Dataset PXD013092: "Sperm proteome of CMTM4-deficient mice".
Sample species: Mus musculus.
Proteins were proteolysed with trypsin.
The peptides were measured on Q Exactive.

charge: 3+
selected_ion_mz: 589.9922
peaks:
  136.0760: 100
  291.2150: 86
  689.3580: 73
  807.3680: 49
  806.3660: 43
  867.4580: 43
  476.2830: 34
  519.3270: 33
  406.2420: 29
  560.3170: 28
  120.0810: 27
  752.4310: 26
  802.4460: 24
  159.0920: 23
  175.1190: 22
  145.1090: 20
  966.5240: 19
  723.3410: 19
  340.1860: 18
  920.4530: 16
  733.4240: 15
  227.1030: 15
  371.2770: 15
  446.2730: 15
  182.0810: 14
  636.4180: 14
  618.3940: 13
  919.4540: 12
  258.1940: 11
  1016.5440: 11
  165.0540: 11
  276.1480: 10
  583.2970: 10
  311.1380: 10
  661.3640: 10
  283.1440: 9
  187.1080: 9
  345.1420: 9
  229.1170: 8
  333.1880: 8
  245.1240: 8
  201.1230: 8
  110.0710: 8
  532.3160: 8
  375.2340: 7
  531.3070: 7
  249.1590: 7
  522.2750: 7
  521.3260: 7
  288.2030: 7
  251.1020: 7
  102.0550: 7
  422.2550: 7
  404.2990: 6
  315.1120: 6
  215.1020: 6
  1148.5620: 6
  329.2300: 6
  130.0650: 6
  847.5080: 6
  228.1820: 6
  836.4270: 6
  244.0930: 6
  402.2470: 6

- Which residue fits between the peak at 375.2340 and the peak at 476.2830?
  gap=101.0490; residue=threonine (T); residue mass=101.0477

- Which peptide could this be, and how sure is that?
  [+144.1021]-STLNELVDYITISR (near certain)

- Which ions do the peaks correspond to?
  102.0550	Imm-E
136.0760	Imm-Y
145.1090	tag ion
175.1190	y1
245.1240	y2-NH3
333.1880	b2
375.2340	y3
446.2730	b3
476.2830	y4
531.3070	y9-H2O++
560.3170	b4
661.3640	a5
689.3580	b5
752.4310	y6
802.4460	b6
867.4580	y7
966.5240	y8
1016.5440	b8